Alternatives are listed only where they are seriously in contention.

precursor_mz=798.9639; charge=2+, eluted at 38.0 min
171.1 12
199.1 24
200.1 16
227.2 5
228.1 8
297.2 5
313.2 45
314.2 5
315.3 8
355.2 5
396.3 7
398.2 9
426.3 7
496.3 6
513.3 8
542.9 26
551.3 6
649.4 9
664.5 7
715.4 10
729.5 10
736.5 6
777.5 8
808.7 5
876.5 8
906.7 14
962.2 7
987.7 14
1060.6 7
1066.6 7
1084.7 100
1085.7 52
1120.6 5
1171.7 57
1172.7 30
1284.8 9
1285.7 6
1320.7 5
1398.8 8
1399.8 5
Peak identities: 551.3 (y(5)) | 664.5 (y(6) +L) | 777.5 (y(7) +L) | 987.7 (y(9) +PI) | 1084.7 (y(10) +P) | 542.9 (y(10) 2+) | 1171.7 (y(11) +S) | 1284.8 (y(12) +I) | 1398.8 (y(13) +N) | 199.1 (b(2) +VV) | 313.2 (b(3) +N) | 426.3 (b(4) +I) | 513.3 (b(5) +S) | 1066.6 (y(10)-H2O) | 496.3 (b(5)-NH3) | 171.1 (a(2)) | 398.2 (a(4)) | 1085.7 (y(10) iso1) | 1172.7 (y(11) iso1) | 1285.7 (y(12) iso1) | 1399.8 (y(13) iso1)
Putative IDs:
1. VVNISPPILLDTTSK | secure, 99%
Modifications: none
Chemical formula: C72H125N17O23
Precursor mass error: -0.1 ppm
Share of listed intensity explained: 76%
Backbone bonds with an ion: 8 of 14
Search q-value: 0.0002

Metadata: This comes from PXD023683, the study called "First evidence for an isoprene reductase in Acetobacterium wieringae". An anaerobic enrichment culture dominated by Acetobacterium wieringae (with a minor Comamonas sp.) was grown on H2/bicarbonate with or without isoprene to find proteins involved in isoprene reduction to methylbutene. Label-free comparative metaproteomics of replicate cultures from both conditions was combined with metagenome-assembled genomes. Pooled cell aggregates bead-beaten, 30 kDa filter washed, FASP with DTT/iodoacetamide and trypsin; nanoLC C18 30 min gradient, Orbitrap Fusion Lumos positive ESI data-dependent acquisition, label-free. The sample: organism: enrichment culture (Acetobacterium wieringae and Comamonas sp.); material: cells; medium: H2/bicarbonate minimal medium; treatment: no isoprene; time: 10 days. Cleavage enzyme: trypsin. Acquisition details: instrument Orbitrap Fusion Lumos, fragmentation HCD. MS2 resolution: low (0.5 m/z tolerance).